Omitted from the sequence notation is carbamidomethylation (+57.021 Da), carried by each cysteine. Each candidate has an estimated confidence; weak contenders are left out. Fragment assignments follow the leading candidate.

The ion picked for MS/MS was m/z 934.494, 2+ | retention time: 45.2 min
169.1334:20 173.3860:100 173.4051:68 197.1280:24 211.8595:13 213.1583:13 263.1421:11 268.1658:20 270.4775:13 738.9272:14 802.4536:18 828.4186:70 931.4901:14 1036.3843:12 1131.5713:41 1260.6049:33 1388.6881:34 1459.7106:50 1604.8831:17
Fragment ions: 802.4536 (y7); 931.4901 (y8); 1131.5713 (y10); 1260.6049 (y11); 1388.6881 (y12); 1459.7106 (y13); 828.4186 (y15^2); 213.1583 (b2); 169.1334 (int. PV-28); 197.1280 (int. PV); 268.1658 (int. PVA)
Call: VLPVAQEAEEWAN[Deamidated]IVAK
Conf.: 80%
Alternatives: another sequence or form (20%)
Observed mass: 1866.973 Da

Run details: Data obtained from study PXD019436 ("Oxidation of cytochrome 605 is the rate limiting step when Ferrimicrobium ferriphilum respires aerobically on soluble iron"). The sample originates from Ferrimicrobium acidiphilum DSM 19497. The sample: run type: fraction series; strain: DSM 19497; material: cells; fraction: basic reverse phase fraction 09. Digestion of the proteins employed trypsin. The fragmentation method was HCD, and the measurements were made on Orbitrap Fusion.